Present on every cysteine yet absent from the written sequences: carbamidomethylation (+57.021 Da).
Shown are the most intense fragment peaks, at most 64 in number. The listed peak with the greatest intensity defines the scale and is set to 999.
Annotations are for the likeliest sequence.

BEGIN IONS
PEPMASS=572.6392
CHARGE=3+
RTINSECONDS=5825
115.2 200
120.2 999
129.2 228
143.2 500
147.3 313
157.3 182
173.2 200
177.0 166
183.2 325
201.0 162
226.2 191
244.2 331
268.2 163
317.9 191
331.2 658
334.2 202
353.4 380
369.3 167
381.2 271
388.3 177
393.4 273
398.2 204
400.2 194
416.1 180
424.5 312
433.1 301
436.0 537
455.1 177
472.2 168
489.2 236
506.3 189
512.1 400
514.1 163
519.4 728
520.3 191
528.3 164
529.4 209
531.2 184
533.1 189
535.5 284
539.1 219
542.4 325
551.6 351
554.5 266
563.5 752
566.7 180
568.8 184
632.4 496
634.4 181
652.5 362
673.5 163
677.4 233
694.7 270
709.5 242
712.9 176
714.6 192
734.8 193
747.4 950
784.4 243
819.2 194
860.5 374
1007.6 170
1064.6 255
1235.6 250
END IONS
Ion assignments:
120.2 → immonium F
747.4 → y7
519.4 → y5
331.2 → y3
143.2 → b2
632.4 → y6
860.5 → y8
652.5 → b7
244.2 → y2
147.3 → y1
1064.6 → y10
709.5 → b8
129.2 → y1-H2O
115.2 → a2
226.2 → y2-H2O
520.3 → y5 iso1
533.1 → y10 2+
634.4 → b7-H2O
566.7 → precursor-H2O 3+
1007.6 → y9
369.3 → b4
Proposed sequence: AAEPLGIGFLDLGMSPK, 0.99
Calculated monoisotopic mass: 1714.8964 Da | Matched intensity: 43% | Bond coverage: 11 of 16 | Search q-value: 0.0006 | Precursor neutral mass: 1714.896 Da

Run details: This one is from Methylorubrum extorquens PA1. The sample was digested using trypsin. Instrument and fragmentation method: Orbitrap Fusion, HCD. Fragment m/z values are accurate only to about 0.5.